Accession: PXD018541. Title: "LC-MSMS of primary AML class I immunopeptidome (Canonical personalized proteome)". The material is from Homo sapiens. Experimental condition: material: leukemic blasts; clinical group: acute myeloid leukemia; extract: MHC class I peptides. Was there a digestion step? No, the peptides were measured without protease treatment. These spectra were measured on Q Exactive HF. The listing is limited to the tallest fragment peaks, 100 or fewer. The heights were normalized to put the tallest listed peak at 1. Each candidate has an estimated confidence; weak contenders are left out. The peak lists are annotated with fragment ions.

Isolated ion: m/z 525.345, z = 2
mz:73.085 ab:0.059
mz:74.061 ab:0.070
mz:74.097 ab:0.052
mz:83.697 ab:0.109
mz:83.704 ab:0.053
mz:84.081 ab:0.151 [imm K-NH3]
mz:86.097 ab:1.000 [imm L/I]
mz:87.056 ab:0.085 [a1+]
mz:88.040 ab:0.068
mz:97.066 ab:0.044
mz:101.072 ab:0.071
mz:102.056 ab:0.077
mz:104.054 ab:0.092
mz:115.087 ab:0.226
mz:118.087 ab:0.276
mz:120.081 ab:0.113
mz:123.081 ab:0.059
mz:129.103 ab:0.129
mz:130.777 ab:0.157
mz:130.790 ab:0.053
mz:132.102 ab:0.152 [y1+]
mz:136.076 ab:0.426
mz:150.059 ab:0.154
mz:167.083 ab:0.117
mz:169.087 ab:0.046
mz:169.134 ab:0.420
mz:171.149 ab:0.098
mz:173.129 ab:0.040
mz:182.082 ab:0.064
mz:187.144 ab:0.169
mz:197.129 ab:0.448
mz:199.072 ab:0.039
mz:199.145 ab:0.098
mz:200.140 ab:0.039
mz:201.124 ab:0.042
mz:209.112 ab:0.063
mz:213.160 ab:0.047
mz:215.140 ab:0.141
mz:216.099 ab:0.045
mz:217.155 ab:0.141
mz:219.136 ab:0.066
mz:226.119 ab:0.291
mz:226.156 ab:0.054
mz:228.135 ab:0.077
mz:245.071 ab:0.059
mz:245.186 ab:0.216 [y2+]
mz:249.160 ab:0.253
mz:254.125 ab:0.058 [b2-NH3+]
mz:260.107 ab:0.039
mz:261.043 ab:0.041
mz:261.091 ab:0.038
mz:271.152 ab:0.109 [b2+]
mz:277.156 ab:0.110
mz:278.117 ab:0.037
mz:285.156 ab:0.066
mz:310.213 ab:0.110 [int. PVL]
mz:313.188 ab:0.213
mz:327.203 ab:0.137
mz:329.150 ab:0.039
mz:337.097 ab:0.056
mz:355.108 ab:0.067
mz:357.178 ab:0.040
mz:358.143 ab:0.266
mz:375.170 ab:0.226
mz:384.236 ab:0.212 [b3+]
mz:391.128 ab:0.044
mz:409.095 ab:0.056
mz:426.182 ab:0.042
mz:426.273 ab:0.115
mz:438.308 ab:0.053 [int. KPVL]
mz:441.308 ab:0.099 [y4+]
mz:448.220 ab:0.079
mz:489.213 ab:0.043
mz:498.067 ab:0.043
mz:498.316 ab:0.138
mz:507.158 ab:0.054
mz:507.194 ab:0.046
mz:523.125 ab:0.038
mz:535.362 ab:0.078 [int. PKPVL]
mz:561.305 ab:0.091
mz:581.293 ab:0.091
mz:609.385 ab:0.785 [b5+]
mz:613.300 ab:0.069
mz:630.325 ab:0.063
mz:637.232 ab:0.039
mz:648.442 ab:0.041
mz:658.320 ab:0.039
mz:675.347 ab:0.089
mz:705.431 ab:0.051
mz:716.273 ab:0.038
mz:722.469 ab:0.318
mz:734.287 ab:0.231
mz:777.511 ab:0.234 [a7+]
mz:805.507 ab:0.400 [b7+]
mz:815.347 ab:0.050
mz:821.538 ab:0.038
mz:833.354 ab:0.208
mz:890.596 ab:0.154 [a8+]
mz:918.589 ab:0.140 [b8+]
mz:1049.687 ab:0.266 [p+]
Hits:
* NRLPKPVLL - good
PTMs: none
Formula: C49H88N14O11
Theoretical neutral mass: 1048.6757 Da
Backbone bonds with an ion: 5 of 8
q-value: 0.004
Species: Homo sapiens
Precursor neutral mass: 1048.675 Da
Order not shown by the fragments: N1-R2, P4-K5, P6-V7